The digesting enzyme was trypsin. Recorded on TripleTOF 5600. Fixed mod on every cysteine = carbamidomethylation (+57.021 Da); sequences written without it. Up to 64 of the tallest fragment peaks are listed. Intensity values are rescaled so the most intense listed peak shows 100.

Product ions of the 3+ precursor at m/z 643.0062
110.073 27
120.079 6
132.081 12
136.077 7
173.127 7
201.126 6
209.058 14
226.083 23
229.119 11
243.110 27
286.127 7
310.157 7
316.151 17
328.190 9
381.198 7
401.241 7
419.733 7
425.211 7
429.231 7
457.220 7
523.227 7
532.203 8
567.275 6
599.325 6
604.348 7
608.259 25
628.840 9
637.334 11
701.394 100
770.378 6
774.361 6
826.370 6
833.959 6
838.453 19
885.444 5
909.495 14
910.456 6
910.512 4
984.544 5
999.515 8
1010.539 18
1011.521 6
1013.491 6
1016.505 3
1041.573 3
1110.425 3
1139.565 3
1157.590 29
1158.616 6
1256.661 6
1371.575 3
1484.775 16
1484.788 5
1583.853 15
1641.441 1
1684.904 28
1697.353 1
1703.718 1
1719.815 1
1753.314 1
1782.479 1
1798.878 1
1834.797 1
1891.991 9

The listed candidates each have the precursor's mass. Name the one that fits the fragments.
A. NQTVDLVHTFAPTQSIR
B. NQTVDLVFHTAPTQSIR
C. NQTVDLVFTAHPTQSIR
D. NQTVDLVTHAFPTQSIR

The answer is C, NQTVDLVFTAHPTQSIR. In terms of matched b and y ions, the counts are 9 for A, 10 for B, 13 for C and 9 for D.

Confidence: confident
Annotation: {"imm. H": 110.073, "imm. F": 120.079, "internal TV-CO": 173.127, "internal TV": 201.126, "b2-NH3": 226.083, "internal DL": 229.119, "b2": 243.110, "internal TVD": 316.151, "y7++": 419.733, "b4-H2O": 425.211, "internal TVDL": 429.231, "internal FTAH": 457.220, "y5": 604.348, "y11++": 628.840, "precursor-NH3+++": 637.334, "y6": 701.394, "y15-H2O++": 833.959, "y7": 838.453, "y8": 909.495, "y9": 1010.539, "y10": 1157.590, "y11": 1256.661, "y13": 1484.788, "y14": 1583.853, "y15": 1684.904}